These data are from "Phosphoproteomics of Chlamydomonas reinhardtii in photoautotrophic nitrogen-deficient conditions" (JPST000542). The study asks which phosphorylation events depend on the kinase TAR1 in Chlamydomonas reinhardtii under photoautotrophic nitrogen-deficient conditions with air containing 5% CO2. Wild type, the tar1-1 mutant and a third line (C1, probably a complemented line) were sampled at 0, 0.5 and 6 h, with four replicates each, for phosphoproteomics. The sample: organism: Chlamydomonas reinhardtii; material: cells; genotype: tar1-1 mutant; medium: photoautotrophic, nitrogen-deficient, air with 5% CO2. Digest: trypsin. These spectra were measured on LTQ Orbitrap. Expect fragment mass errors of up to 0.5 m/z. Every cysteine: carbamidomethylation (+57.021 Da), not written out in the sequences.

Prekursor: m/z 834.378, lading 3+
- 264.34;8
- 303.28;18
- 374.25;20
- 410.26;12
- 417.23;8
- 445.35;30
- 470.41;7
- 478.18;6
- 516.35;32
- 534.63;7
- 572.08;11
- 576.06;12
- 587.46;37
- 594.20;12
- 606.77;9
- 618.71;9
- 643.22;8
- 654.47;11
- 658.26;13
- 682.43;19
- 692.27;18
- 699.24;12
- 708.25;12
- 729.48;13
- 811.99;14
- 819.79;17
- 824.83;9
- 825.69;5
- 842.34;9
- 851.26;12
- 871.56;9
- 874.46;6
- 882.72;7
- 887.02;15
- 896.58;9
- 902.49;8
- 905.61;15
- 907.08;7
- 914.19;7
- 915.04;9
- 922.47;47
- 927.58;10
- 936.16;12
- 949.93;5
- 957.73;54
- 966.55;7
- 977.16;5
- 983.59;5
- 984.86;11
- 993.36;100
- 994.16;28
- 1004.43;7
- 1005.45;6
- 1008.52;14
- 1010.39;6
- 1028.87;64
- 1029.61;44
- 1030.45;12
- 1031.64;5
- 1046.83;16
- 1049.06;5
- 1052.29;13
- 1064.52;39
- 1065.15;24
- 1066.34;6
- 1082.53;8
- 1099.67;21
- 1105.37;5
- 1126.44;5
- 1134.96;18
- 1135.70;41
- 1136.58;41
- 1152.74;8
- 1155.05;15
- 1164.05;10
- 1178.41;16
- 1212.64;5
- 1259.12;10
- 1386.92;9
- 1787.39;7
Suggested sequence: S(+79.97)S(+79.97)GSGGVPAAVAASASAAAAAAAAAAAAGR
How sure: 40%
Next best: S(+79.97)SGS(+79.97)GGVPAAVAASASAAAAAAAAAAAAGR, probability 35%; SS(+79.97)GS(+79.97)GGVPAAVAASASAAAAAAAAAAAAGR, probability 15%
Neutral mass: 2500.112 Da
Assigned peaks under the best match:
| m/z | ion |
|---|---|
| 993.36 | b24 2+ |
| 1028.87 | b25 2+ |
| 957.73 | b23 2+ |
| 922.47 | b22 2+ |
| 1135.70 | b28 2+ |
| 1064.52 | b26 2+ |
| 587.46 | y7 |
| 516.35 | y6 |
| 445.35 | y5 |
| 374.25 | y4 |
| 692.27 | b7 |
| 303.28 | y3 |
| 1046.83 | y27-H2O 2+ |
| 887.02 | b21 2+ |
| 1155.05 | b29-H2O 2+ |
| 905.61 | y23 2+ |
| 729.48 | y9 |
| 851.26 | b20 2+ |
| 594.20 | b7-H3PO4 |
| 1164.05 | b29 2+ |
| 842.34 | b9-H2O |
| 896.58 | y23-H2O 2+ |
| 871.56 | y11 |
| 417.23 | b10-H3PO4 2+ |
| 983.59 | y25 2+ |